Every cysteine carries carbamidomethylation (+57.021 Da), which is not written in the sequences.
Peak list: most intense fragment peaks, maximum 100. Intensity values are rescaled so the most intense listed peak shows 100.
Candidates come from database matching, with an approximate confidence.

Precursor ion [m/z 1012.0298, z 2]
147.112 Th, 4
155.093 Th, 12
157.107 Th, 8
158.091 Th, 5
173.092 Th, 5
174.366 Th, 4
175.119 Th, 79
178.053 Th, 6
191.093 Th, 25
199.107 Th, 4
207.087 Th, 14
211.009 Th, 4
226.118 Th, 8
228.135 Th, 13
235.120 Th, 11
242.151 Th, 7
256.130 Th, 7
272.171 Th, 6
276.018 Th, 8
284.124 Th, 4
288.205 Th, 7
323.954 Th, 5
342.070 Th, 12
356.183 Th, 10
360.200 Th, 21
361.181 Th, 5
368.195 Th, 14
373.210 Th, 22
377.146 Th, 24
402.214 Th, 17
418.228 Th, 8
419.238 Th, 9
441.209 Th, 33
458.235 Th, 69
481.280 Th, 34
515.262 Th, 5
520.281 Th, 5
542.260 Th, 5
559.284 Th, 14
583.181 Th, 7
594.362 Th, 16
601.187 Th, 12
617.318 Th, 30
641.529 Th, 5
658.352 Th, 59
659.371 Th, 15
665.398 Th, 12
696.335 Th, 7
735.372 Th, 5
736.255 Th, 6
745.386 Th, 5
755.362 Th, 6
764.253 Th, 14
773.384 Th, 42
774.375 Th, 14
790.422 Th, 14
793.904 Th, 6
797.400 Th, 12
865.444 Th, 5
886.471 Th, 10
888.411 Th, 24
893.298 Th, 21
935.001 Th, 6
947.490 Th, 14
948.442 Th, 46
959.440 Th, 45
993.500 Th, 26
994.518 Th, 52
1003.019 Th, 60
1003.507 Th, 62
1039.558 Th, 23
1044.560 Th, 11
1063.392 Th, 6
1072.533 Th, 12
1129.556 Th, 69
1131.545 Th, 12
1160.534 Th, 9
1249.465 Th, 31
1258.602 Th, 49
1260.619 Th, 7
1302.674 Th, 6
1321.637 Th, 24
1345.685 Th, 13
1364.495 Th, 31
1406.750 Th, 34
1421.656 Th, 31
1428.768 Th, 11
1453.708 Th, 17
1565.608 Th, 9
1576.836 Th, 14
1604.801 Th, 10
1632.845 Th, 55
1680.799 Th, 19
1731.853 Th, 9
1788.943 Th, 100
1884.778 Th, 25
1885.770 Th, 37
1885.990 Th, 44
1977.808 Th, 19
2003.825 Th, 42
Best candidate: HPRPEPGAASLYQTVPFR [probable, 90%]
Modifications: none
Formula: C92H139N27O25
Calculated monoisotopic mass: 2022.0435 Da
Matched intensity: 30%
Cleavages seen: 6 of 17
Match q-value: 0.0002
From protein: Methionine synthase (metH, A0ABY3Z9Q1)
Taxon: Streptomyces rimosus
Measured neutral mass: 2022.045 Da
Order not fixed by the main ion series: P4-E5, P6-V15, P16-F17
Fragment assignments:
m/z 157.107: y1-H2O
m/z 158.091: y1-NH3
m/z 175.119: y1
m/z 226.118: internal-PGA
m/z 235.120: b2
m/z 284.124: internal-EPG
m/z 373.210: b3-H2O
m/z 402.214: y3-NH3
m/z 419.238: y3
m/z 617.318: b5
m/z 793.904: b15-H2O(2+)
m/z 886.471: y16-NH3(2+)
m/z 935.001: y17-NH3(2+)
m/z 1003.019: precursor-H2O(2+)
m/z 1003.507: precursor-NH3(2+)
m/z 1406.750: y13
m/z 1576.836: a15
m/z 1604.801: b15
m/z 1632.845: y15
m/z 1788.943: y16
m/z 1885.990: y17

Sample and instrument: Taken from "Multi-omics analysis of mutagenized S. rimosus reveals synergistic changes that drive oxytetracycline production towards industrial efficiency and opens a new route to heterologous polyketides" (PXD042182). Origin (species): Streptomyces rimosus subsp. rimosus. Recorded for this sample: material: cells. Digestion protease: trypsin. MS used: Q Exactive HF. Multiply charged fragments may be listed at their singly charged m/z, since the data were charge-deconvoluted.